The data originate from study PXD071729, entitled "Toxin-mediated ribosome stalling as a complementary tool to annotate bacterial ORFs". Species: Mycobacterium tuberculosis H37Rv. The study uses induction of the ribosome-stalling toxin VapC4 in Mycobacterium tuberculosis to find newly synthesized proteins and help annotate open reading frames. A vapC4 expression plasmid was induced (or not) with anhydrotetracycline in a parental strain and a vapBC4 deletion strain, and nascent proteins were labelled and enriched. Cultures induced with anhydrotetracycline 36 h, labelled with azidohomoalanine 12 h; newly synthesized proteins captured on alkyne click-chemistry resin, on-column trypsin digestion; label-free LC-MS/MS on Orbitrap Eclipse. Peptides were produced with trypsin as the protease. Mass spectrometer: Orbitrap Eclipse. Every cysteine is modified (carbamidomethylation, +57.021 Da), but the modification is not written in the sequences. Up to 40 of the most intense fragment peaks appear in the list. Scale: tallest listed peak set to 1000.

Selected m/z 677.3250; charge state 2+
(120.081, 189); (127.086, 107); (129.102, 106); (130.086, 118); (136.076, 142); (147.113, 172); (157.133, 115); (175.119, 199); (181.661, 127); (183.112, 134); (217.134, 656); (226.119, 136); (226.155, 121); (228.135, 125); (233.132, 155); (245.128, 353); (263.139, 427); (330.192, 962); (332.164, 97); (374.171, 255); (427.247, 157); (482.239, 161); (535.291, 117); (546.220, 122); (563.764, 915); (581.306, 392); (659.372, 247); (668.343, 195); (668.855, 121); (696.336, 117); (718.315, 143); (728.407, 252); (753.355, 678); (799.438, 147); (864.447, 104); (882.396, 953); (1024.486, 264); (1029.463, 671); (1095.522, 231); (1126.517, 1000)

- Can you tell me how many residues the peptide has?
  13 residues.

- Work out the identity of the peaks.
  m/z 175.119: y1+ +R
m/z 482.239: y4+ +GSY
m/z 581.306: y5+ +V
m/z 696.336: y6+ +D
m/z 753.355: y7+ +G
m/z 882.396: y8+ +E
m/z 1029.463: y9+ +F
m/z 1126.517: y10+ +P
m/z 563.764: y10++
m/z 228.135: b3+ +GAV
m/z 217.134: internal-PF-CO
m/z 245.128: internal-PF
m/z 374.171: internal-PFE
m/z 546.220: internal-PFEGD
m/z 120.081: Imm-F
m/z 136.076: Imm-Y

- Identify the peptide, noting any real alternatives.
  GAVPFEGDVGSYR, probability 99%

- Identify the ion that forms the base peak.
  Peak m/z 1126.517 -> y10+: the last 10 residues (PFEGDVGSYR), charge 1+.

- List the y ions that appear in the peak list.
  y1, y4, y5, y6, y7, y8, y9 and y10.

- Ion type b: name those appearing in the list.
  b3.